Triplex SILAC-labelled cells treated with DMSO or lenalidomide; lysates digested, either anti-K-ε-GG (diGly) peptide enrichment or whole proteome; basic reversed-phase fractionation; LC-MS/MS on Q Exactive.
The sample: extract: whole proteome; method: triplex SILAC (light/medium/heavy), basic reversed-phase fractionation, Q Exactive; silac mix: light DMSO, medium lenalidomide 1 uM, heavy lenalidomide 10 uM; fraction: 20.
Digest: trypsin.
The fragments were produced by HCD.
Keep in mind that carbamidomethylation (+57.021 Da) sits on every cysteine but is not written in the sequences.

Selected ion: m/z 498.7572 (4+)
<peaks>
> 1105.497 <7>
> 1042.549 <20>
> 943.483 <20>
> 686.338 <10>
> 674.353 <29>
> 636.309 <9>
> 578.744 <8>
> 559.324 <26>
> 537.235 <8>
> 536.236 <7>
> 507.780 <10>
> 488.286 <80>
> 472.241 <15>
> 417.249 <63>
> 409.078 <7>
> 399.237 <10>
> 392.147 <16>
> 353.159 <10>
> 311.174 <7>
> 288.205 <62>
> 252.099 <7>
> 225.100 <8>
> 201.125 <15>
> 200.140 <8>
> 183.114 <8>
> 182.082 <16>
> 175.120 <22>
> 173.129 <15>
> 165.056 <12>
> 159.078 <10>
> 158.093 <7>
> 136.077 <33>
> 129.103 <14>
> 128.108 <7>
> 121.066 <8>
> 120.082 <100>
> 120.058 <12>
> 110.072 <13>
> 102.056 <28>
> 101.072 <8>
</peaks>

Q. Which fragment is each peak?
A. 120.08 imm F; 488.29 y4+; 417.25 y3+; 288.21 y2+; 674.35 y6+; 102.06 imm E; 559.32 y5+; 175.12 y1+; 943.48 b8+; 1042.55 b9+; 392.15 internal FED; 472.24 b8++; 173.13 a2+; 201.13 b2+; 399.24 y3-H2O+; 686.34 b6+; 183.11 b2-H2O+; 101.07 imm Q; 158.09 y1-NH3+; 311.17 b3-H2O+

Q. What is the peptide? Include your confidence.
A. VTQDELKEVFEDAAEIR
Chance of being right: 0.99

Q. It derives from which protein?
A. Nucleolin (NCL, P19338), residues 404 to 420.

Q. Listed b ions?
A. b2, b6, b8 and b9.